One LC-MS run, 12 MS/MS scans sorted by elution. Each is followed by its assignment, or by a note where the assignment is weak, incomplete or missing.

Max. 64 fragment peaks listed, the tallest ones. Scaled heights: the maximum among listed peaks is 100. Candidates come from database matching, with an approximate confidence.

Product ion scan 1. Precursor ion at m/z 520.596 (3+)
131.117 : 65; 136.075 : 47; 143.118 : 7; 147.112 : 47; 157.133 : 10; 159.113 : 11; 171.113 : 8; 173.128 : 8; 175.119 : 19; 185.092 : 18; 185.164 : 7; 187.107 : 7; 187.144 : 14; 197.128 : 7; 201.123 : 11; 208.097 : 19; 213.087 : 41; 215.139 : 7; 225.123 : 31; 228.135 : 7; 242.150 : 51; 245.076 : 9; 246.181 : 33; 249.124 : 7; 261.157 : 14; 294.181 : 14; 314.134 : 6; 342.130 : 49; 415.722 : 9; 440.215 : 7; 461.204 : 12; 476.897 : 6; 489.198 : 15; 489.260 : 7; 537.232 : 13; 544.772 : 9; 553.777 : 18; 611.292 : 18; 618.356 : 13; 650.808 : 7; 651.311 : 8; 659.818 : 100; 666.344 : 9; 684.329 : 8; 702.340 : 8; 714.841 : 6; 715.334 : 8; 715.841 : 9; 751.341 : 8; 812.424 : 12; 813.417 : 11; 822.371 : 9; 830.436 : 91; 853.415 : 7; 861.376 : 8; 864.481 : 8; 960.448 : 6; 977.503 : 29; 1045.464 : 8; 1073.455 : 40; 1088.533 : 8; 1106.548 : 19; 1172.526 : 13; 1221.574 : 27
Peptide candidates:
1. LQPDEFPDRSEVK (confidence 99%)
Calculated monoisotopic mass: 1558.7627 Da
Bonds covered: 8 of 12
Stretches of unproven order: L1-Q2, P7-D8, R9-E11
Peak labels: {"y1": 147.112, "y2": 246.181, "y5": 618.356, "y7": 830.436, "y7++": 415.722, "y8": 977.503, "y8++": 489.260, "y9": 1106.548, "y9++": 553.777, "y10": 1221.574, "y10++": 611.292, "y11++": 659.818, "y11+++": 440.215, "b2": 242.150, "y7-H2O": 812.424, "y7-NH3": 813.417, "y9-H2O": 1088.533, "y9-H2O++": 544.772, "y11-H2O++": 650.808, "y12-H2O++": 714.841, "y12-NH3++": 715.334, "b2-NH3": 225.123, "int. PD-CO": 185.092, "int. PD": 213.087, "int. DE": 245.076, "int. PDE": 342.130, "int. PDEF": 489.198, "int. PDRSEV": 684.329, "y11-H2O++ M+1": 651.311, "y12-NH3++ M+1": 715.841}

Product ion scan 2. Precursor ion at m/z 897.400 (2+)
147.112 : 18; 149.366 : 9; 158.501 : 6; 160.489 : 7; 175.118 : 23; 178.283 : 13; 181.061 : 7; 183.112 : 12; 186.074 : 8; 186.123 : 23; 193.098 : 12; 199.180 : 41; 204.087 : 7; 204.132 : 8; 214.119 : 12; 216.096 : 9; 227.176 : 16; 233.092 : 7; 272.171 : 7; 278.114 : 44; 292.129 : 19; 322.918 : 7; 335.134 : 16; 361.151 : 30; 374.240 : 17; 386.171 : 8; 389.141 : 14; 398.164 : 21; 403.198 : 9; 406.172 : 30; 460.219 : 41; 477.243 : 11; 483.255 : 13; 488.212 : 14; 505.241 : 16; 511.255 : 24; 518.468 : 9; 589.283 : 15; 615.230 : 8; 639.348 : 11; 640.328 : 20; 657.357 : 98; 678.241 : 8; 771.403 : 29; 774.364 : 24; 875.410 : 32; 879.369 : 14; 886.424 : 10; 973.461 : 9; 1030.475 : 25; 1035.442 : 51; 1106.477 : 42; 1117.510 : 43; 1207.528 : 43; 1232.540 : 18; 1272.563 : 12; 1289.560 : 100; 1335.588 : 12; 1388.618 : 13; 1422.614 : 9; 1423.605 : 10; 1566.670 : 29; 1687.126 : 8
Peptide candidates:
1. AGYNVGDSGSN[Deamidated]NPGENIK (confidence 90%)
2. AGYNVGDSGSNN[Deamidated]PGENIK (confidence 5%)
The doubt is over which residue is modified.
Calculated monoisotopic mass: 1792.7864 Da
Bonds covered: 12 of 17
Stretches of unproven order: A1-Y3, P13-E15, N16-I17
Peak labels for the leading candidate: {"y1": 147.112, "y3": 374.240, "y6": 657.357, "y7": 771.403, "y8": 886.424, "y9": 973.461, "y10": 1030.475, "y11": 1117.510, "y12": 1232.540, "y13": 1289.560, "y14": 1388.618, "b3": 292.129, "b4": 406.172, "b5": 505.241, "y6-H2O": 639.348, "y6-NH3": 640.328, "b4-NH3": 389.141, "b5-NH3": 488.212, "a5": 477.243, "int. GYN": 335.134, "int. NPGE": 398.164, "int. PGENI": 511.255}

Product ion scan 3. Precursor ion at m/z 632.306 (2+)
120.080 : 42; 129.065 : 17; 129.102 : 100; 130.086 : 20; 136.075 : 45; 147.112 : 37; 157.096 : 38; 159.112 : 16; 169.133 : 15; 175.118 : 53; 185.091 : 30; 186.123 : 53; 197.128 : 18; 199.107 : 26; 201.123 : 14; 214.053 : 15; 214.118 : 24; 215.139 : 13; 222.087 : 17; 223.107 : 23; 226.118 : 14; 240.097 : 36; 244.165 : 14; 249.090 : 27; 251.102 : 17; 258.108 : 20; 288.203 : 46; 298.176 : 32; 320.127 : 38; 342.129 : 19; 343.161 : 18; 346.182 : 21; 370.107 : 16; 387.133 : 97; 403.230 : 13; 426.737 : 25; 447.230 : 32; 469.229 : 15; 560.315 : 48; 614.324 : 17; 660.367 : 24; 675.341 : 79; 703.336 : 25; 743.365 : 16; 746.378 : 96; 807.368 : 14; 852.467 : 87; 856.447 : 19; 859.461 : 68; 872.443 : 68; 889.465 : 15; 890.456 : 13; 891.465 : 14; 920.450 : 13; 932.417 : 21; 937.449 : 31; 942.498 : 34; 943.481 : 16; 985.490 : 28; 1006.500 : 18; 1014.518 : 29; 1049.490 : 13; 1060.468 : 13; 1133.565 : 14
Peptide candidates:
1. TM[Oxidation]AAPDSGLDIR via the M+1 peak (confidence 99%)
Calculated monoisotopic mass: 1261.5973 Da
Bonds covered: 7 of 11
Stretches of unproven order: T1-M2, P5-D6, S7-L9
Peak labels: {"y1": 175.118, "y2": 288.203, "y3": 403.230, "y6": 660.367, "y8": 872.443, "y9": 943.481, "y10": 1014.518, "b2": 249.090, "b3": 320.127, "b2-CH4SO": 185.091}

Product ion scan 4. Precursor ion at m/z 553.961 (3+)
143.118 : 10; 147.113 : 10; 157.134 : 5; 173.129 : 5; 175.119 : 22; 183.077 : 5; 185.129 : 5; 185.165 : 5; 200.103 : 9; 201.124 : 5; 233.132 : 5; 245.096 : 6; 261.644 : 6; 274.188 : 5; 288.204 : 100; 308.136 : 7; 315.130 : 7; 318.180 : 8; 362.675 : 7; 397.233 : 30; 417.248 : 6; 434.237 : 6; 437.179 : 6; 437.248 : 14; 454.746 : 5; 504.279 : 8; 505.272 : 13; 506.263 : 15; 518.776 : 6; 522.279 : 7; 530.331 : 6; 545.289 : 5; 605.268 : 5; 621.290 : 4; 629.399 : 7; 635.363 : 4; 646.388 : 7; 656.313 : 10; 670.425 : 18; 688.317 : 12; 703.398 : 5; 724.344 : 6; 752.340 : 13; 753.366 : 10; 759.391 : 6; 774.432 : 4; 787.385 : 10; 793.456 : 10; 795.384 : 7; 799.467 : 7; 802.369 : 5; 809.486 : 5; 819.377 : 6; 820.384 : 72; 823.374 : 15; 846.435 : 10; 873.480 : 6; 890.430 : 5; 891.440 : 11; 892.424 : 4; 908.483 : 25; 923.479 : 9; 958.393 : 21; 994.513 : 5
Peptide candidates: unassigned

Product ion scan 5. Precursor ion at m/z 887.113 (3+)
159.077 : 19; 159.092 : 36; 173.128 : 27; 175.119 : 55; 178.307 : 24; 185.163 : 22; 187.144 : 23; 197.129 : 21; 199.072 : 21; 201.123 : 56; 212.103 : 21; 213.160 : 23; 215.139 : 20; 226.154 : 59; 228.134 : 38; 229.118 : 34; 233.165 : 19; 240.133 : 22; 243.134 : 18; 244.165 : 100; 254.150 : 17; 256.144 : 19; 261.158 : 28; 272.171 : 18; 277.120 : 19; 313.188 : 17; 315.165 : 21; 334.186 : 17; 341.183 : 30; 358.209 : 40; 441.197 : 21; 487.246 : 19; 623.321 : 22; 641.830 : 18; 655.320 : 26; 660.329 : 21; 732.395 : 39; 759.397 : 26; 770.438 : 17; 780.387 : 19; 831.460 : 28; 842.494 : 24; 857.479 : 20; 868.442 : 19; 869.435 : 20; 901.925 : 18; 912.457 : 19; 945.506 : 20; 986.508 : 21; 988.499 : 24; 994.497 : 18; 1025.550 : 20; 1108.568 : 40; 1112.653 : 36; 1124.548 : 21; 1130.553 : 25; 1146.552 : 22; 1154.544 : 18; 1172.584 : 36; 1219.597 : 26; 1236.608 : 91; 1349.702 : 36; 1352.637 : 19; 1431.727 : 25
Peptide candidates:
1. KPWSIDANLM[Oxidation]HISYESGILENPK via the M+1 peak (confidence 98%)
Calculated monoisotopic mass: 2657.3159 Da
Bonds covered: 12 of 22
Stretches of unproven order: K1-P2, W3-N8, S13-Y14, G17-L19, P22-K23
Peak labels: {"y2": 244.165, "y3": 358.209, "y4": 487.246, "y7": 770.438, "y8": 857.479, "y9": 986.508, "y11": 1236.608, "y12": 1349.702, "b2": 226.154, "b8": 912.457, "b9": 1025.550, "b10": 1172.584, "b11++": 655.320, "y3-NH3": 341.183, "y11-NH3": 1219.597, "b10-H2O": 1154.544, "Imm-W": 159.092}

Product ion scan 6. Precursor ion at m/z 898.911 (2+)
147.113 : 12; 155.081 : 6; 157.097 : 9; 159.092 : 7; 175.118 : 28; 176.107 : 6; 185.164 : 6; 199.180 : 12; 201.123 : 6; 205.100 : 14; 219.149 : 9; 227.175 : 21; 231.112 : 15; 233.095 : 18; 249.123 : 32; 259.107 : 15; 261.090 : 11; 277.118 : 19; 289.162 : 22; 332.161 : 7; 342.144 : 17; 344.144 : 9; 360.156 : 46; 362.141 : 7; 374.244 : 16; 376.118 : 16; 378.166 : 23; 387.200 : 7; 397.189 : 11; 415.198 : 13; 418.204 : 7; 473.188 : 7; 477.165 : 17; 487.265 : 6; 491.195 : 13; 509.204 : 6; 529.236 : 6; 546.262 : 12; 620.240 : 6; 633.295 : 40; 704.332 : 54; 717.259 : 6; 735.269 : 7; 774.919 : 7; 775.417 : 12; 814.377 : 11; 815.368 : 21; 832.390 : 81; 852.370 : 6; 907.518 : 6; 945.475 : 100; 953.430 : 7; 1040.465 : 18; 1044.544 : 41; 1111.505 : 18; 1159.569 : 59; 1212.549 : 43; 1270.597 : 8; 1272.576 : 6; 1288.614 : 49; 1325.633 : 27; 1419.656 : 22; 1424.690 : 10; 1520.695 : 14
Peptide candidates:
1. EFNMDDVIQASQENR via the M+1 peak (confidence 75%)
2. EFN[Deamidated]MDDVIQASQENR (confidence 15%)
A deamidated peptide is hard to tell from a heavier isotope of the unmodified one.
Peak labels for the leading candidate: {"y1": 175.118, "y2": 289.162, "y3": 418.204, "y4": 546.262, "y5": 633.295, "y6": 704.332, "y7": 832.390, "y8": 945.475, "y9": 1044.544, "y10": 1159.569, "b2": 277.118, "y4-NH3": 529.236, "y7-H2O": 814.377, "y7-NH3": 815.368, "b2-H2O": 259.107, "a2": 249.123}

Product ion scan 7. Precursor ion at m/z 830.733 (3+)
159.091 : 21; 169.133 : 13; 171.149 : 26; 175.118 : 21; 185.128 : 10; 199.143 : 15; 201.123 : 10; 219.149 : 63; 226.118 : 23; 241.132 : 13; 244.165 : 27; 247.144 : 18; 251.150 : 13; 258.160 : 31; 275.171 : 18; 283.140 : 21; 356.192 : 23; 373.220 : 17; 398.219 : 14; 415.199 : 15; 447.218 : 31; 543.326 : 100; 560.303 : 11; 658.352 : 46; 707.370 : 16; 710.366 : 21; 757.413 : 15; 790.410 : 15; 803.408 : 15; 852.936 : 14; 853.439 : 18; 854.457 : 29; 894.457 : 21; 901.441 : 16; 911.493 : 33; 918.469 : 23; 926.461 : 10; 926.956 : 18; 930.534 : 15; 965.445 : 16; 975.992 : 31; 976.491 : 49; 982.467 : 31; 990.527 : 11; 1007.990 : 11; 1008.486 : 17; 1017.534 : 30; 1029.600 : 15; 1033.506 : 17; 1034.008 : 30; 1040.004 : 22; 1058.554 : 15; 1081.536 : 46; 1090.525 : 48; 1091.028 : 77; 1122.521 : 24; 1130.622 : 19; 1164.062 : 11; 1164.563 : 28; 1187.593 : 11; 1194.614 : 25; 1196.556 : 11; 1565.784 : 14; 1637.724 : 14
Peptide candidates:
1. VFN[Deamidated]DYMVFREEFGPVDGLPTR via the M+1 peak (confidence 85%)
Calculated monoisotopic mass: 2488.1733 Da
Bonds covered: 10 of 20
Stretches of unproven order: V1-F2, N3-E10, G17-L18, P19-T20
Peak labels: {"y1": 175.118, "y3": 373.220, "y5": 543.326, "y6": 658.352, "y7": 757.413, "y8": 854.457, "y9": 911.493, "y10": 1058.554, "y11": 1187.593, "b2": 247.144, "y2-H2O": 258.160, "y3-NH3": 356.192, "y9-NH3": 894.457, "a2": 219.149}

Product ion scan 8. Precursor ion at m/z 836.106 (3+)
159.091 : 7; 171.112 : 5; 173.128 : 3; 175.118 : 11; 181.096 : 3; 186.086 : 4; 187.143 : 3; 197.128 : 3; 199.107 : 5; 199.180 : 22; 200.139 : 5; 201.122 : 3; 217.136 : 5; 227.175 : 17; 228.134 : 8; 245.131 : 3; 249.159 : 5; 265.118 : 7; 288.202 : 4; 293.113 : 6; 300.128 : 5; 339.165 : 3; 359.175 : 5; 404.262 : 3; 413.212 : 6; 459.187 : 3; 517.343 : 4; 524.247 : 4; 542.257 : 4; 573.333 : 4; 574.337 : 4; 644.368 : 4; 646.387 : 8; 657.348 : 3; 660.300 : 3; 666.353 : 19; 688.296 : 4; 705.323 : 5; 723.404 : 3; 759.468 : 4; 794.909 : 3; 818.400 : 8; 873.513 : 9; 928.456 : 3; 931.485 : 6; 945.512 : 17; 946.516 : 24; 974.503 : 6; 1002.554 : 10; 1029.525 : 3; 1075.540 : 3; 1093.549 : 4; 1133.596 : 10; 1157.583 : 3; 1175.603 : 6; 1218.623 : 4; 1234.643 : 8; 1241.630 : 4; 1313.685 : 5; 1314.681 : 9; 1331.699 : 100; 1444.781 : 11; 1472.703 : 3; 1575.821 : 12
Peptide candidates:
1. ILYEGQNIMIPTMENLEVTK[Methyl]R (confidence 45%)
2. ILYEGQNIMIPTMENLE[Methyl]VTKR (confidence 30%)
The doubt is over which residue is modified.
Peak labels for the leading candidate: {"y1": 175.118, "y4": 517.343, "y5": 646.387, "y6": 759.468, "y7": 873.513, "y8": 1002.554, "y9": 1133.596, "y10": 1234.643, "y11": 1331.699, "y11++": 666.353, "y12": 1444.781, "y13": 1575.821, "b2": 227.175, "b7": 818.400, "b8": 931.485, "b10": 1175.603, "y11-H2O": 1313.685, "y11-H2O++": 657.348, "a2": 199.180, "int. PT-CO": 171.112, "int. VT-CO": 173.128, "int. PT-H2O": 181.096, "int. GQ": 186.086, "int. PT": 199.107, "int. NI-CO": 200.139, "int. VT": 201.122, "int. IM-CO": 217.136, "int. NI": 228.134, "int. IM": 245.131, "int. YE-CO": 265.118, "int. YE": 293.113, "int. GQN": 300.128, "int. NIM": 359.175, "int. GQNI": 413.212, "int. PTME": 459.187}

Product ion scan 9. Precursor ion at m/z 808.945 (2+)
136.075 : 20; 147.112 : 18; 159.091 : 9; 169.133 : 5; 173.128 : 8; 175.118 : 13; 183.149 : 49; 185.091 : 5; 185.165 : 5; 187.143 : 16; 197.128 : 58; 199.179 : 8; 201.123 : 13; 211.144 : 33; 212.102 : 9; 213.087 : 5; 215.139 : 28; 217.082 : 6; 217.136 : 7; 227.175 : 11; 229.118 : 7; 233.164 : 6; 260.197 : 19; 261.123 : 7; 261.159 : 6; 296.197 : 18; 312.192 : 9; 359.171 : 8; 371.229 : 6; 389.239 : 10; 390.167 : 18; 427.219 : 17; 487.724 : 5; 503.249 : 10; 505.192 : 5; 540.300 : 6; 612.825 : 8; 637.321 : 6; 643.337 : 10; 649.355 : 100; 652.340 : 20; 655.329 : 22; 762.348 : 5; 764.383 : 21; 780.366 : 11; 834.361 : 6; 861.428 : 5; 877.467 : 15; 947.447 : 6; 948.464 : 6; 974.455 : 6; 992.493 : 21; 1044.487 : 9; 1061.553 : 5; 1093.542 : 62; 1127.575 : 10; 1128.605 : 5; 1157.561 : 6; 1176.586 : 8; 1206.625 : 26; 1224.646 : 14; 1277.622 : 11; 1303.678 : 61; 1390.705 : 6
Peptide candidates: no peptide assigned

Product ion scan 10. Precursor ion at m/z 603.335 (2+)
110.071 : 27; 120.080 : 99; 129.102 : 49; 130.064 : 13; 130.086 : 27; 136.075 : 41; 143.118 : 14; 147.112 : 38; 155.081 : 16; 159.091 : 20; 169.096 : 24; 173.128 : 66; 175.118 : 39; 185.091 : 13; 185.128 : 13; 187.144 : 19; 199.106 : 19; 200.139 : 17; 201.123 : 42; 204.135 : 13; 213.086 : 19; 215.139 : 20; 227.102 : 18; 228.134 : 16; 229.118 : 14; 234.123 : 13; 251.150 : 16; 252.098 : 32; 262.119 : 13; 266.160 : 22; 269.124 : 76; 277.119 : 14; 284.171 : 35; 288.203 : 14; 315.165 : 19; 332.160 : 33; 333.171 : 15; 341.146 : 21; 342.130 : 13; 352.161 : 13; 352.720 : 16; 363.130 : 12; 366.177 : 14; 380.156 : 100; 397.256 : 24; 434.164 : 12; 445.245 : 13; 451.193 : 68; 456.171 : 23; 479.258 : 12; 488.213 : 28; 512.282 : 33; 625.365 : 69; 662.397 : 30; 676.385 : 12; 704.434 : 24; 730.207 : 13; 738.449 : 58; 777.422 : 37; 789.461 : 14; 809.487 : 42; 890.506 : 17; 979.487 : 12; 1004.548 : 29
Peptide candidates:
1. SINLDGIFGLR via the M+1 peak (confidence 90%)
Calculated monoisotopic mass: 1203.6612 Da
Bonds covered: 6 of 10
Stretches of unproven order: S1-I2, G6-G9
Peak labels: {"y1": 175.118, "y2": 288.203, "y6": 662.397, "y7": 777.422, "y8": 890.506, "y9": 1004.548, "b2": 201.123, "b3": 315.165, "a2": 173.128, "Imm-F": 120.080}

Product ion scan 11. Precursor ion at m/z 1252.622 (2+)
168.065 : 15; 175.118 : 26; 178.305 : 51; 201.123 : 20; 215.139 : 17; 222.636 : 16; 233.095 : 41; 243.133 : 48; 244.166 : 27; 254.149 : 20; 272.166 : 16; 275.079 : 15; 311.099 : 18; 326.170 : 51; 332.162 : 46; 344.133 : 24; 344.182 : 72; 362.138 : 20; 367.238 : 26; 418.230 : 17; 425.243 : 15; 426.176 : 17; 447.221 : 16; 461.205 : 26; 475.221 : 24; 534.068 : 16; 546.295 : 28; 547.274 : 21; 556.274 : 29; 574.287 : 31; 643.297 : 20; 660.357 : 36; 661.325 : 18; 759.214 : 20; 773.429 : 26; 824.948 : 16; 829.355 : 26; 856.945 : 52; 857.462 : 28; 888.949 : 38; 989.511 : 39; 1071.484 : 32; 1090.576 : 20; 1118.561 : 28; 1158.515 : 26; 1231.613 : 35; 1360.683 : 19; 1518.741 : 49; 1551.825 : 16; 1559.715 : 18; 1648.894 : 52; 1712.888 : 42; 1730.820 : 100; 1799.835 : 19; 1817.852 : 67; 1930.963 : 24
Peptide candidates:
1. LETMVISPDGTELDSEIIETSPK (confidence 90%)
Calculated monoisotopic mass: 2503.2251 Da
Bonds covered: 10 of 22
Stretches of unproven order: L1-E2, P8-D9, G10-T11, E12-L13, D14-S21, P22-K23
Peak labels: {"y2": 244.166, "y10": 1118.561, "y12": 1360.683, "y14": 1518.741, "y16": 1730.820, "y17": 1817.852, "y18": 1930.963, "b2": 243.133, "b3": 344.182, "b4": 475.221, "b5": 574.287, "y17-H2O": 1799.835, "b3-H2O": 326.170, "b5-H2O": 556.274, "a2": 215.139, "a5": 546.295, "int. TMV": 332.162, "int. ETM": 362.138, "int. ETMV": 461.205}

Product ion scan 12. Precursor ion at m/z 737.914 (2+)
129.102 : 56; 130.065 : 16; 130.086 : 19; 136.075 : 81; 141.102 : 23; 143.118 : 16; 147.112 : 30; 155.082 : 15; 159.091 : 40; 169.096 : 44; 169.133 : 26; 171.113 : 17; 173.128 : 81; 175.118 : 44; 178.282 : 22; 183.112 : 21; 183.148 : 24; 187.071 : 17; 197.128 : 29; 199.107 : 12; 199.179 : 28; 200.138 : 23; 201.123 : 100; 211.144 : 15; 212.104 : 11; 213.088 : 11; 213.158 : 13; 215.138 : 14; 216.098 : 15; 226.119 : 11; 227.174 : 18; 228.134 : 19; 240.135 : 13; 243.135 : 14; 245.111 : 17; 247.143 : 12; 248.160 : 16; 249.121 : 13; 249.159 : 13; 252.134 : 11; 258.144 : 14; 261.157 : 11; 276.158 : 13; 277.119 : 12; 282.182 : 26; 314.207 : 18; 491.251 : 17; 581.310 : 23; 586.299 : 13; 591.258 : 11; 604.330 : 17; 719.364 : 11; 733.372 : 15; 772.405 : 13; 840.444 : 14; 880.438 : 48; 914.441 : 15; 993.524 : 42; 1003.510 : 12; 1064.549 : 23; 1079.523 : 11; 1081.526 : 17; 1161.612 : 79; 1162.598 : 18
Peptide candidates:
1. SLLPAIFELAGDTK (confidence 99%)
Calculated monoisotopic mass: 1473.8079 Da
Bonds covered: 8 of 13
Stretches of unproven order: S1-L2, P4-A5, L9-D12
Peak labels: {"y1": 147.112, "y2": 248.160, "y6": 604.330, "y7": 733.372, "y8": 880.438, "y9": 993.524, "y11": 1161.612, "y11++": 581.310, "b2": 201.123, "b3": 314.207, "y1-H2O": 129.102, "y1-NH3": 130.086, "b2-H2O": 183.112, "a2": 173.128, "int. LPA": 282.182}

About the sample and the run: Enzyme: trypsin. Instrument: Orbitrap Fusion Lumos.